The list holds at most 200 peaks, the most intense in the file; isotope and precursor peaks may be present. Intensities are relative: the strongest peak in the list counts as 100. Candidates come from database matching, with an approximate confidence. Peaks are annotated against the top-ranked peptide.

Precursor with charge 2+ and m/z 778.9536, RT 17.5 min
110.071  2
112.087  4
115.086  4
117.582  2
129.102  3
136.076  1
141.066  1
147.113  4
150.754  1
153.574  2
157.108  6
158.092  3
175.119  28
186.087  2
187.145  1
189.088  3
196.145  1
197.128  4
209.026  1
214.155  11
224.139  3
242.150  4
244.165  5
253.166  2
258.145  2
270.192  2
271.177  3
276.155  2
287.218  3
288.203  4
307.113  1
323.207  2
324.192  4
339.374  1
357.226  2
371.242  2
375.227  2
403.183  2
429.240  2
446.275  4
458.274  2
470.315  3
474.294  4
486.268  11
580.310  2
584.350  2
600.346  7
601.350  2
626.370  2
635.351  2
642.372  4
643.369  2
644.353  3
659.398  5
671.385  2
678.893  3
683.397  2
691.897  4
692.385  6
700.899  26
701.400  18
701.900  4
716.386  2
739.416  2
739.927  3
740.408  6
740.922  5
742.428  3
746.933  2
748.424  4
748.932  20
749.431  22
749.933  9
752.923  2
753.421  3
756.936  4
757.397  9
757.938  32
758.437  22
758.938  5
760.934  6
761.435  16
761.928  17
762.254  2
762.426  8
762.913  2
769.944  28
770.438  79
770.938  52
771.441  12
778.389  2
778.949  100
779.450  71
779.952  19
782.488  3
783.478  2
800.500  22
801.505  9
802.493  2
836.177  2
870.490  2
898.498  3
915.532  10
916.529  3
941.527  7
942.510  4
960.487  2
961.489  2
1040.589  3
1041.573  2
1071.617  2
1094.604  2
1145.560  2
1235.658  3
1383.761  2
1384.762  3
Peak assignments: 112.087 -> imm R-17 | 157.108 -> y1-18 | 158.092 -> y1-17 | 175.119 -> y1 | 214.155 -> internal-QL-28 | 242.150 -> internal-QL | 253.166 -> b2-17 | 270.192 -> b2 | 271.177 -> y2-17 | 288.203 -> y2 | 357.226 -> b3 | 371.242 -> y3-18 | 429.240 -> y4-17 | 446.275 -> y4 | 458.274 -> y8^2 | 486.268 -> b4 | 635.351 -> b11^2 | 642.372 -> b5 | 644.353 -> y11^2 | 691.897 -> b12^2 | 692.385 -> y12-17^2 | 700.899 -> y12^2 | 701.400 -> y12^2 M+1 | 701.900 -> y12^2 M+2 | 757.397 -> b6 | 769.944 -> parent-18^2 | 770.438 -> parent-17^2 | 770.938 -> parent-17^2 M+1 | 771.441 -> parent-17^2 M+2 | 778.949 -> parent^2 | 779.450 -> parent^2 M+1 | 779.952 -> parent^2 M+2 | 782.488 -> y7-18 | 783.478 -> y7-17 | 800.500 -> y7 | 801.505 -> y7 M+1 | 898.498 -> y8-17 | 915.532 -> y8 | 916.529 -> y8 M+1 | 1071.617 -> y9 | 1094.604 -> b9-17 | 1383.761 -> y12-17 | 1384.762 -> y12-17 M+1
ID: RLSERDQLIGTLR
Probability correct: 0.90
Also possible: none in contention
Chemical formula: C65H117N23O21
Calculated monoisotopic mass: 1555.8794 Da
Precursor mass error: +8.5 ppm
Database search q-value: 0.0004
Protein's organism: Nitrospira moscoviensis
Probably mixed in: STVDLVAQAPVGKDR, charge 2, m/z 778.43; its peaks: 189.088 -> b2 | 403.183 -> b4 | 671.385 -> y6 | 742.428 -> y7 | 1040.589 -> y10

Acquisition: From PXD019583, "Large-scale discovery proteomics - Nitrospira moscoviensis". Derived from Nitrospira moscoviensis. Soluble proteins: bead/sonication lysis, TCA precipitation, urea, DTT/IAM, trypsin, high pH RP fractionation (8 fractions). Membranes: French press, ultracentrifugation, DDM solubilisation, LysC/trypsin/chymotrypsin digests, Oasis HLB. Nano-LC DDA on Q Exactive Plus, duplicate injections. Recorded for this sample: strain: M-1; genome: NZ_CP011801.1; material: cells; medium: NOB mineral salts medium with nitrite; setting: membrane bioreactor, steady state; extract: membrane protein fraction (DDM solubilised). Protease used: trypsin.